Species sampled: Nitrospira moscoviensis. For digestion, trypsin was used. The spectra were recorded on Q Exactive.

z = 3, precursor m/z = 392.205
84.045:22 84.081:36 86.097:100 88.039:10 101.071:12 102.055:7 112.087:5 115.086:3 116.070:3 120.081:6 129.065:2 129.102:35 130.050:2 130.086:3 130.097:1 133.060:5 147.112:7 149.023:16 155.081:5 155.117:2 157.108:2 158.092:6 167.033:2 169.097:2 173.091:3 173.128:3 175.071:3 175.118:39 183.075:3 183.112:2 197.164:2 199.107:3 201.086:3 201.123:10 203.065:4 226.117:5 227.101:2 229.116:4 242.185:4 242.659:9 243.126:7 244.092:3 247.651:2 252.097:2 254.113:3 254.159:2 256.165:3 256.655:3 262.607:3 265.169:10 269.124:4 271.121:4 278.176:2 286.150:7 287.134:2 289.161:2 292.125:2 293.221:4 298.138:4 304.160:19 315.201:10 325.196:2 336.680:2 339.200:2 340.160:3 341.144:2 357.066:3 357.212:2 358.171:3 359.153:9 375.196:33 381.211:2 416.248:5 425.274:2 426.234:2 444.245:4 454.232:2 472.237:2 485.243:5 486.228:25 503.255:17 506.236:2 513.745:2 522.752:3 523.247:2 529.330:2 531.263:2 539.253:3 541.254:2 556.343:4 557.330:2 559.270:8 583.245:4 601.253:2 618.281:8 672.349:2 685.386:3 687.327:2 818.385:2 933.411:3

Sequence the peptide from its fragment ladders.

Precursor at m/z 392.205 and 3+, hence neutral mass 1173.593 Da.

Take water plus a proton (19.018) as the start and read the y series from the C-terminus:
y1 175.118: +156.100 = R
y2 304.160: +129.042 = E
y3 375.196: +71.036 = A
y4 503.255: +128.059 = Q
y5 618.281: +115.026 = D
Interval from the last y ion to the full peptide (MH+): 556.32 = an unread stretch

b ions read from the N-terminal end; the starting point is a proton (1.007):
b2 242.185: +241.178 = perhaps K + L/I (order unknown)
b3 357.212: +115.027 = D
b4 444.245: +87.033 = S
b5 557.330: +113.085 = L/I
b6 672.349: +115.019 = D

The steps fix <241.178>DSLDQAER, where a mass stands for residues that they leave open. L is written for L/I.

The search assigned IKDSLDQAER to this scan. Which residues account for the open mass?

- IK: calculated 241.179, observed 241.178
The peptide's calculated mass is 1173.599 Da.

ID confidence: very strong
Interpreted peaks:
| m/z | ion |
|---|---|
| 175.118 | y1 |
| 304.160 | y2 |
| 375.196 | y3 |
| 503.255 | y4 |
| 618.281 | y5 |
| 531.263 | y9(2+) |
| 242.185 | b2 |
| 357.212 | b3 |
| 444.245 | b4 |
| 557.330 | b5 |
| 672.349 | b6 |
| 336.680 | b6(2+) |
| 157.108 | y1-H2O |
| 158.092 | y1-NH3 |
| 286.150 | y2-H2O |
| 287.134 | y2-NH3 |
| 358.171 | y3-NH3 |
| 485.243 | y4-H2O |
| 486.228 | y4-NH3 |
| 243.126 | y4-H2O(2+) |
| 601.253 | y5-NH3 |
| 522.752 | y9-NH3(2+) |
| 339.200 | b3-H2O |
| 426.234 | b4-H2O |
| 416.248 | a4 |
| 529.330 | a5 |
| 173.091 | int AE-CO |
| 173.128 | int SL-CO |
| 175.071 | int DS-CO |
| 183.075 | int AE-H2O |
| 183.112 | int SL-H2O |
| 201.086 | int AE |
| 201.123 | int SL |
| 203.065 | int DS |
| 229.116 | int LD |
| 244.092 | int DQ |
| 84.045 | immonium E-H2O |
| 84.081 | immonium K-NH3 |
| 86.097 | immonium L/I |
| 88.039 | immonium D |
| 101.071 | immonium Q |
| 102.055 | immonium E |
| 112.087 | immonium R-NH3 |